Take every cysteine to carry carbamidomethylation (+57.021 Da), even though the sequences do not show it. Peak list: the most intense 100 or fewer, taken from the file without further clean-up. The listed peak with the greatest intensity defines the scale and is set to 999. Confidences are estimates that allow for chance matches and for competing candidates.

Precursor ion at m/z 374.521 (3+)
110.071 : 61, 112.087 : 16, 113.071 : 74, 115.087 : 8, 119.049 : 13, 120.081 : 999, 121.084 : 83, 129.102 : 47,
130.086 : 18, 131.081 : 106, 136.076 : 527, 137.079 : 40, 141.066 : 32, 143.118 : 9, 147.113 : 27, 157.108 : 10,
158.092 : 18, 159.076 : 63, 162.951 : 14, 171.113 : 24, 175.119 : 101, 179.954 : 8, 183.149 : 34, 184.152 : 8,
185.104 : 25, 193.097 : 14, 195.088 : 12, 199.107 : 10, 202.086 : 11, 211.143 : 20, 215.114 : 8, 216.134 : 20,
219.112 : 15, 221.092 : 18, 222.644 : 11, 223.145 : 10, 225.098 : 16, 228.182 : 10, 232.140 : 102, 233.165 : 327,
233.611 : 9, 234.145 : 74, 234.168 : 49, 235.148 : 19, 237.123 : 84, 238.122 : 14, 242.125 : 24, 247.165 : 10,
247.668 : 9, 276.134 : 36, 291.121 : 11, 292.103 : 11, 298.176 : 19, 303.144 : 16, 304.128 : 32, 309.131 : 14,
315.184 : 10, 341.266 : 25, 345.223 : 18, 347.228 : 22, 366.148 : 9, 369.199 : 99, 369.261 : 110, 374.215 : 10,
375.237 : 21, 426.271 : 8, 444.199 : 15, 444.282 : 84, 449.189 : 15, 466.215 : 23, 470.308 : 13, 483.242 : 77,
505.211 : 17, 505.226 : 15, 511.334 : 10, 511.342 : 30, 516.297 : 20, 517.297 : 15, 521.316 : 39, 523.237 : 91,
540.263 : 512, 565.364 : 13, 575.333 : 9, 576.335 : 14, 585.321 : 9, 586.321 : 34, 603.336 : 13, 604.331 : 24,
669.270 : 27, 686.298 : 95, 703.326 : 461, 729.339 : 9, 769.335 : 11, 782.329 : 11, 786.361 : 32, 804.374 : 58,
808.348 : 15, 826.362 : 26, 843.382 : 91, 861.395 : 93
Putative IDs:
  FIGTYGNHGR - 99%
PTMs: none; Chemical formula: C50H72N16O14; Theoretical neutral mass: 1120.5414 Da; Backbone bonds with an ion: 8 of 9; Observed mass: 1120.541 Da; Order not fixed by the main ion series: F1-I2
Assigned peaks:
m/z 110.071: immonium H
m/z 112.087: immonium R-NH3
m/z 120.081: immonium F
m/z 121.084: immonium F isotope
m/z 131.081: internal-GT-CO
m/z 136.076: immonium Y
m/z 137.079: immonium Y isotope
m/z 141.066: internal-GT-H2O
m/z 143.118: internal-IG-CO
m/z 157.108: y(1)-H2O
m/z 158.092: y(1)-NH3
m/z 159.076: internal-GT
m/z 171.113: internal-IG
m/z 175.119: y(1)
m/z 185.104: y(3)++
m/z 193.097: internal-YG-CO
m/z 195.088: internal-HG
m/z 215.114: y(2)-NH3
m/z 221.092: internal-YG
m/z 232.140: y(2)
m/z 233.165: a(2)
m/z 233.611: y(4)-NH3++
m/z 234.168: a(2) isotope
m/z 242.125: y(4)++
m/z 309.131: internal-GNH
m/z 369.199: y(3)
m/z 466.215: y(4)-NH3
m/z 483.242: y(4)
m/z 523.237: y(5)-NH3
m/z 540.263: y(5)
m/z 686.298: y(6)-NH3
m/z 703.326: y(6)
m/z 786.361: y(7)-H2O
m/z 804.374: y(7)
m/z 843.382: y(8)-H2O
m/z 861.395: y(8)

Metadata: Species listed for the study: Spodoptera frugiperda and Trichoplusia ni. Sample details: strain: Sf21; material: cells; extract: tryptic peptides, high pH reversed-phase prefractionated; method: MaxQuant Andromeda peak list, HCD FTMS. Protease used: trypsin. These are deconvoluted peaks, so an ion of higher charge, the precursor included, can appear at its 1+ m/z.